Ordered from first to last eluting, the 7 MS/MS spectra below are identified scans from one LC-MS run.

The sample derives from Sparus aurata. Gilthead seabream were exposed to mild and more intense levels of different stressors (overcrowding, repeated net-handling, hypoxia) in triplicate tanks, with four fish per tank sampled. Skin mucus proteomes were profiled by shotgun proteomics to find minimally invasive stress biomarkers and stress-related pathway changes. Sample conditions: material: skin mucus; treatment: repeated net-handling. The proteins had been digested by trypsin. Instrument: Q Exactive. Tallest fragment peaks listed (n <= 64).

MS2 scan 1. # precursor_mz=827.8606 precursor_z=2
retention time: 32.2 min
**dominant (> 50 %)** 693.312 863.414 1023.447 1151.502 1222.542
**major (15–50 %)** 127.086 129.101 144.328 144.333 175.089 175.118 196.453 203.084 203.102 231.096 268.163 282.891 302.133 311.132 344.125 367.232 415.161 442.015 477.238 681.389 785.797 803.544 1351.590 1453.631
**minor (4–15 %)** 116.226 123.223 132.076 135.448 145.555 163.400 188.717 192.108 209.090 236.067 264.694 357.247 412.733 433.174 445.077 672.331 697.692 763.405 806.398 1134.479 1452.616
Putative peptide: AMTEAQC(+57.02)GLSESSQR (99%)
Elemental formula: C63H107N21O27S2
Mass error: -1.2 ppm
Intensity explained: 57%
Backbone bonds with an ion: 10 of 14
Precursor neutral mass: 1653.707 Da
Residues whose order the peaks leave open: A1-M2, S10-E11, S12-Q14
Peak annotations: y1 = 175.118, y4 = 477.238, y6 = 693.312, y7 = 806.398, y8 = 863.414, y9 = 1023.447, y10 = 1151.502, y11 = 1222.542, y12 = 1351.590, y13 = 1452.616, b2 = 203.084, b4 = 433.174, y10-NH3 = 1134.479, b4-H2O = 415.161, a2 = 175.089, int. TE-CO = 203.102, int. TE = 231.096, int. TEA = 302.133

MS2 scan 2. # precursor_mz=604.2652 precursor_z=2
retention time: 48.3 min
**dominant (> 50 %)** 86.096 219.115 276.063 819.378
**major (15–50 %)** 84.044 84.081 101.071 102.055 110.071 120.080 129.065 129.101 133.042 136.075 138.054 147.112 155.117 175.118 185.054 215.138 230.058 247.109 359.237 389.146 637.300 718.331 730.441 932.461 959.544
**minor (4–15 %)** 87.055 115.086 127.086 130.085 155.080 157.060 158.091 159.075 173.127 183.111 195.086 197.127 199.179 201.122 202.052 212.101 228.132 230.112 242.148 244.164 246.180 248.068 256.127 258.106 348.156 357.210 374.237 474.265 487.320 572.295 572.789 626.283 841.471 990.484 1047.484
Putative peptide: C(+57.02)DLTDEDAIR (99%)
Elemental formula: C47H78N14O21S
Mass error: -2.3 ppm
Intensity explained: 41%
Backbone bonds with an ion: 7 of 9
Precursor neutral mass: 1206.516 Da
Residues whose order the peaks leave open: D5-E6, A8-I9
Peak annotations: y1 = 175.118, y3 = 359.237, y4 = 474.265, y6 = 718.331, y7 = 819.378, y8 = 932.461, y9 = 1047.484, b2 = 276.063, b3 = 389.146, y1-NH3 = 158.091, a1 = 133.042, a2 = 248.068, E-H2O immonium = 84.044, L/I immonium = 86.096, E immonium = 102.055

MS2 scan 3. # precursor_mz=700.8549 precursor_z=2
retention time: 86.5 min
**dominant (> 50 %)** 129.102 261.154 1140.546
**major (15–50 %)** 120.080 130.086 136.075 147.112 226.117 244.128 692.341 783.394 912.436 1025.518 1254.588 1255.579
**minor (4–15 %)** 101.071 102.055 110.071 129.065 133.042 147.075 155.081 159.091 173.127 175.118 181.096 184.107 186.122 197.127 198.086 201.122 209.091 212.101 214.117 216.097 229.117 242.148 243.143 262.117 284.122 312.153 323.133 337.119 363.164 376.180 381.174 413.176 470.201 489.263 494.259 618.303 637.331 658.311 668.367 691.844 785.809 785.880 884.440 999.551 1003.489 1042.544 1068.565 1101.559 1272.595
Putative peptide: (-17.03)-QISSLRDELDNK (99%)
Elemental formula: C58H97N17O23
Mass error: +0.7 ppm
Intensity explained: 65%
Backbone bonds with an ion: 7 of 11
Precursor neutral mass: 1399.695 Da
Residues whose order the peaks leave open: Q1-S3, S4-R6
Peak annotations: y1 = 147.112, y2 = 261.154, y3 = 376.180, y4 = 489.263, y5 = 618.303, b3 = 312.153, b6 = 668.367, b7 = 783.394, b8 = 912.436, b9 = 1025.518, b10 = 1140.546, b11 = 1254.588, y1-H2O = 129.102, y1-NH3 = 130.086, y2-H2O = 243.143, y2-NH3 = 244.128, b4-H2O = 381.174, b5-H2O = 494.259, a2 = 197.127, a8 = 884.440, p-H2O++ = 691.844, p-NH3++ = 692.341, int. IS-CO = 173.127, int. IS = 201.122, int. LD = 229.117, Q immonium = 101.071, E immonium = 102.055

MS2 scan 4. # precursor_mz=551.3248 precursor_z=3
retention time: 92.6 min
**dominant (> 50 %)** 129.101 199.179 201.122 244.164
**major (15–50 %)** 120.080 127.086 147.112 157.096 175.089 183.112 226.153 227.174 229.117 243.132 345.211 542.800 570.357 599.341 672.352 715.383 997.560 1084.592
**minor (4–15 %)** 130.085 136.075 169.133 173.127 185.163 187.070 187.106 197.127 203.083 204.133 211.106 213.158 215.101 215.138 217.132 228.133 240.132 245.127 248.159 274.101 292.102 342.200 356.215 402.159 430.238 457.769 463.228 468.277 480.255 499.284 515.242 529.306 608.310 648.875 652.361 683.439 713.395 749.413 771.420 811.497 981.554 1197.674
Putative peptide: LLEVLSGEQLPKPTK (99%)
Elemental formula: C75H130N18O23
Mass error: -1.8 ppm
Intensity explained: 48%
Backbone bonds with an ion: 11 of 14
Precursor neutral mass: 1650.953 Da
Residues whose order the peaks leave open: G7-E8, P11-K12
Peak annotations: y1 = 147.112, y2 = 248.159, y3 = 345.211, y5 = 570.357, y6 = 683.439, y7 = 811.497, y9 = 997.560, y9++ = 499.284, y10 = 1084.592, y10++ = 542.800, y11 = 1197.674, y11++ = 599.341, y12++ = 648.875, y13++ = 713.395, b2 = 227.174, b3 = 356.215, y1-H2O = 129.101, y1-NH3 = 130.085, a2 = 199.179, int. SGE = 274.101, int. LEV = 342.200, int. SGEQ = 402.159

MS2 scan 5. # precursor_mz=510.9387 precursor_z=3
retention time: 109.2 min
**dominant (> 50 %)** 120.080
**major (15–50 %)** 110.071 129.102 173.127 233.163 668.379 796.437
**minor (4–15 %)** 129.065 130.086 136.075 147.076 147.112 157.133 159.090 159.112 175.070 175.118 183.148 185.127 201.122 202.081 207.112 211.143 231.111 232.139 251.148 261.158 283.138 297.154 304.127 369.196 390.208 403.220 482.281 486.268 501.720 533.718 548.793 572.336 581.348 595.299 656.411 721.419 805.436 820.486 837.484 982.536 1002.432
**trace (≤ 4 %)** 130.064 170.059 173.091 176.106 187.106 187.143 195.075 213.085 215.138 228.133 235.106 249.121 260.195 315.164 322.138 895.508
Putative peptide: SSFINSVQSVLHGR (99%)
Elemental formula: C66H107N21O21
Mass error: -0.5 ppm
Intensity explained: 58%
Backbone bonds with an ion: 12 of 13
Precursor neutral mass: 1529.794 Da
Residues whose order the peaks leave open: none
Peak annotations: y1 = 175.118, y2 = 232.139, y3 = 369.196, y4 = 482.281, y5 = 581.348, y6 = 668.379, y7 = 796.437, y8 = 895.508, y9 = 982.536, y10++ = 548.793, b2 = 175.070, b3 = 322.138, y7-NH3++ = 390.208, b3-H2O = 304.127, a2 = 147.076, int. SV-CO = 159.112, int. SV = 187.106, int. NS = 202.081, int. SF-CO = 207.112, int. IN = 228.133, int. FI-CO = 233.163, int. SF = 235.106, int. LH = 251.148, int. FI = 261.158, int. INS-H2O = 297.154, int. INS = 315.164, H immonium = 110.071, F immonium = 120.080

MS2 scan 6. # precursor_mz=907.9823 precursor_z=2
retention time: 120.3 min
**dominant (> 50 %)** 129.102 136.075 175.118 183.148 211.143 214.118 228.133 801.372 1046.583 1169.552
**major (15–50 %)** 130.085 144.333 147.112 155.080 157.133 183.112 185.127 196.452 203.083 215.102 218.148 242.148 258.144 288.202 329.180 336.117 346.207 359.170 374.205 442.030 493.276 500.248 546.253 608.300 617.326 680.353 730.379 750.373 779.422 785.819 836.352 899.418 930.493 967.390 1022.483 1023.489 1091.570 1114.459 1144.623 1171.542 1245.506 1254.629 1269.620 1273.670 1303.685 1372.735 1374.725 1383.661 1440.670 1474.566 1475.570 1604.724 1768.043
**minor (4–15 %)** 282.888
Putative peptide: VNINAEQPGLVFGELSK (90%)
Elemental formula: C81H131N21O26
Mass error: -4.1 ppm
Intensity explained: 16%
Backbone bonds with an ion: 7 of 16
Precursor neutral mass: 1813.950 Da
Residues whose order the peaks leave open: V1-N2, I3-N4, E6-Q7, P8-L10, F12-S16
Peak annotations: y1 = 147.112, y6 = 680.353, y7 = 779.422, y10 = 1046.583, y12 = 1303.685, y13 = 1374.725, b2 = 214.118, y1-H2O = 129.102, y1-NH3 = 130.085

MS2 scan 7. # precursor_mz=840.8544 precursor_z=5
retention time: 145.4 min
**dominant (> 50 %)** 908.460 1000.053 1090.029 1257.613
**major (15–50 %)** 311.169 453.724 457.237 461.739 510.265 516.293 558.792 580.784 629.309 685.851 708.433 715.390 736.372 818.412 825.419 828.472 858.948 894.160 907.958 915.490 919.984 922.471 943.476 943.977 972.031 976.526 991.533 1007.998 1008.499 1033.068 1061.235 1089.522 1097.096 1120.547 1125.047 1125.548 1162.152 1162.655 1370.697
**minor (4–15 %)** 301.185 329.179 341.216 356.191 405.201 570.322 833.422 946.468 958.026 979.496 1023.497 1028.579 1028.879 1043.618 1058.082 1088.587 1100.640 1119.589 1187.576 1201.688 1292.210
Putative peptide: YSPLHNLPPPPYSGPPYPAVLLLTADHDDRVVPLHTLK (90%)
Elemental formula: C197H299N49O53
Mass error: +3.5 ppm
Intensity explained: 28%
Backbone bonds with an ion: 15 of 37
Precursor neutral mass: 4199.236 Da
Residues whose order the peaks leave open: Y1-L7, P11-G14, P16-Y17, P18-A19, T24-D26, H27-D28, D29-V32, P33-K38
Peak annotations: y6 = 708.433, y12++ = 715.390, y15++ = 858.948, y16++ = 915.490, y17++ = 972.031, y18++ = 1028.579, y21++ = 1162.152, y23++ = 1292.210, y24+++ = 894.160, y28+++ = 1028.879, y29+++ = 1061.235, b7 = 825.419, b8 = 922.471, b8++ = 461.739, b9++ = 510.265, b10++ = 558.792, b19++ = 1023.497, b28+++ = 1008.499, y21++ M+1 = 1162.655